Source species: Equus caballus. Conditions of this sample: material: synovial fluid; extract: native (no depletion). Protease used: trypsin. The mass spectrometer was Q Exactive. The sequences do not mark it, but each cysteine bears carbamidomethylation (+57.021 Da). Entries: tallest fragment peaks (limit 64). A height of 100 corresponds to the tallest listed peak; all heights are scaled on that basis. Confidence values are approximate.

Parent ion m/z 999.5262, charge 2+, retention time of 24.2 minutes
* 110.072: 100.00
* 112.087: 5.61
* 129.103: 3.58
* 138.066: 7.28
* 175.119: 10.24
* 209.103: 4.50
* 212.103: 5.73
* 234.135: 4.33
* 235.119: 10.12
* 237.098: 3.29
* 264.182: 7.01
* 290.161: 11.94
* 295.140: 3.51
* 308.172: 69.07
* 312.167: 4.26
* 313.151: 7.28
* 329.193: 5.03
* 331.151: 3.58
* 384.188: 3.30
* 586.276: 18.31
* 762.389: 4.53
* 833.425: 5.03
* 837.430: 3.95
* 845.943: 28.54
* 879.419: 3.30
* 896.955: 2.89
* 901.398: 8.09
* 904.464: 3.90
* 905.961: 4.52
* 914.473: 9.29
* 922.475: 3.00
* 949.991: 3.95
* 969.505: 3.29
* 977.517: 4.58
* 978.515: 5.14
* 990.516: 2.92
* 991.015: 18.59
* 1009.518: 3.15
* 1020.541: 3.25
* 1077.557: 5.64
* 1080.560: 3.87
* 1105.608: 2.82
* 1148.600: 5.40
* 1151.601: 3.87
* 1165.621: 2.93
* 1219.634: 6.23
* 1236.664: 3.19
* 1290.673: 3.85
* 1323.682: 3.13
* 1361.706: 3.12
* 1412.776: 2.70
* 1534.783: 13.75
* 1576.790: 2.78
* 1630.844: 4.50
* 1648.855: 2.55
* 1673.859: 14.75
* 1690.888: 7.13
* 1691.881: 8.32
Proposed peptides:
* VAHPNTAAAAGPVVRPCPGR	90%
Chemical formula: C85H140N30O24S
Monoisotopic mass: 1997.0377 Da
Precursor mass error: +0.1 ppm
Matched intensity: 81%
Protein match: Alpha-2-HS-glycoprotein (AHSG, A0A5F5Q0V8)
Protein's organism: Equus caballus
Peak assignments: immonium H 110.072; immonium R-NH3 112.087; y1 175.119; int. AH 209.103; int. PN 212.103; int. HP 235.119; b3-H2O 290.161; int. PNT-H2O 295.140; b3 308.172; y3-NH3 312.167; int. PNT 313.151; y3 329.193; int. PNTA 384.188; y5 586.276; b8 762.389; b9 833.425; y17-NH3++ 837.430; y17++ 845.943; b10 904.464; y18-NH3++ 905.961; y18++ 914.473; y19++ 949.991; parent-H2O++ 990.516; parent-NH3++ 991.015; y9-NH3 1020.541; y10-NH3 1077.557; y11-NH3 1148.600; y11 1165.621; y12-NH3 1219.634; y12 1236.664; y13-NH3 1290.673; y14-NH3 1361.706; b15 1412.776; y16-NH3 1576.790; y17-NH3 1673.859; y17 1690.888; y17 M+1 1691.881